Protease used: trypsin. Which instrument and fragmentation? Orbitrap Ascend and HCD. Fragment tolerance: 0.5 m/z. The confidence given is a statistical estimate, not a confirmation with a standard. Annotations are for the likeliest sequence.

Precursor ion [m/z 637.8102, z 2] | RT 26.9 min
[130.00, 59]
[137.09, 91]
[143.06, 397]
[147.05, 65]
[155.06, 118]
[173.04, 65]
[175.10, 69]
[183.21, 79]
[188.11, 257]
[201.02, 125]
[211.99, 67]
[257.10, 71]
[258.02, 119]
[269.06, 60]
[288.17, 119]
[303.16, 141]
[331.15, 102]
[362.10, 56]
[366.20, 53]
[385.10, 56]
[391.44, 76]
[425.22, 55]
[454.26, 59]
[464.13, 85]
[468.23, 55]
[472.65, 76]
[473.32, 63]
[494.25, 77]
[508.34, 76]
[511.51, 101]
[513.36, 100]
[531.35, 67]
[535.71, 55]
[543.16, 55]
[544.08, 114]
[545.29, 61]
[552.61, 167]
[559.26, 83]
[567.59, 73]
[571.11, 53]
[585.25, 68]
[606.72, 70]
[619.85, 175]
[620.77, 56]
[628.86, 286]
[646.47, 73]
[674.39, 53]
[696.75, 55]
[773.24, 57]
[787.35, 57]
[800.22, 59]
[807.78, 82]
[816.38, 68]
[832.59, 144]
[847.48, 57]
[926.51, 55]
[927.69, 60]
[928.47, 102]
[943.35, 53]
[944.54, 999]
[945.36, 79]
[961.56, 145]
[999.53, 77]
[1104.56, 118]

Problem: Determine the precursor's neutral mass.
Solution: 1273.606 Da, the result of (m/z minus 1.00728) times 2.

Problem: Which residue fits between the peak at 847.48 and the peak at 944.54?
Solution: Observed difference: 97.06. Matching residue: proline (P). Residue mass: 97.05.

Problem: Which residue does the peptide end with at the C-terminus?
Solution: Arginine (R).

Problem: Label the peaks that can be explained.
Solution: y1+ 175.10, y2+ 288.17, y6+ 646.47, y8+ 847.48, y9+ 944.54, y10+ 1104.56, y10++ 552.61, b2+ 331.15, b7+ 787.35, y9-H2O+ 926.51, a1+ 143.06, a2+ 303.16, precursor-H2O++ 628.86, y9+ isotope 945.36

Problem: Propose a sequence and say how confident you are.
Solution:
1. (+57.02)-LC(+57.02)PNSTGAEIR | high

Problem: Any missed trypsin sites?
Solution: None present.

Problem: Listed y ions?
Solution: y1, y2, y6, y8, y9 and y10.

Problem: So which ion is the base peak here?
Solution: Ion y9+ is the peak at m/z 944.54: the last 9 residues (PNSTGAEIR), charge 1+.